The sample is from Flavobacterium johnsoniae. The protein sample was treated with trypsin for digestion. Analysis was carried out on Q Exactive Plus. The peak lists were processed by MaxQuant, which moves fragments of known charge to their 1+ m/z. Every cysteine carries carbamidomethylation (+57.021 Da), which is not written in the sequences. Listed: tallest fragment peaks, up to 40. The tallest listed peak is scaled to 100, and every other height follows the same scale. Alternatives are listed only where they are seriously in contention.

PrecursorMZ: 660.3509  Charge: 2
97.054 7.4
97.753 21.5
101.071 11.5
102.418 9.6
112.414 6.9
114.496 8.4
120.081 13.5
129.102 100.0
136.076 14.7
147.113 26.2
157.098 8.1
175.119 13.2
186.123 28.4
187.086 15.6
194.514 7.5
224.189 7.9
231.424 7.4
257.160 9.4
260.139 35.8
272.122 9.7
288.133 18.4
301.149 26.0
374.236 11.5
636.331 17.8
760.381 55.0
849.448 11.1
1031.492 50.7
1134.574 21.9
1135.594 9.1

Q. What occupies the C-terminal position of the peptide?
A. Lysine, symbol K.

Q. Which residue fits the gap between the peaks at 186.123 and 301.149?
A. The two peaks differ by 115.026; this matches aspartate (D), residue mass 115.027.

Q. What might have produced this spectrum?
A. GKDGINVFDVQK
Probability correct: 99%

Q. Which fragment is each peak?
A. 101.071 is imm Q, 120.081 is imm F, 129.102 is y1-H2O, 147.113 is y1, 186.123 is b2, 257.160 is y2-H2O, 301.149 is b3, 374.236 is y3, 636.331 is y5, 849.448 is y7, 1134.574 is y10

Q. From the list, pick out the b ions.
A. b2 and b3.

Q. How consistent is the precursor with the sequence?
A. The deviation from the calculated m/z of 660.3513 is -0.7 ppm.

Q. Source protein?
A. Porin (SAMN05444388_101124, A0A1M5FVJ1), residues 33 to 44.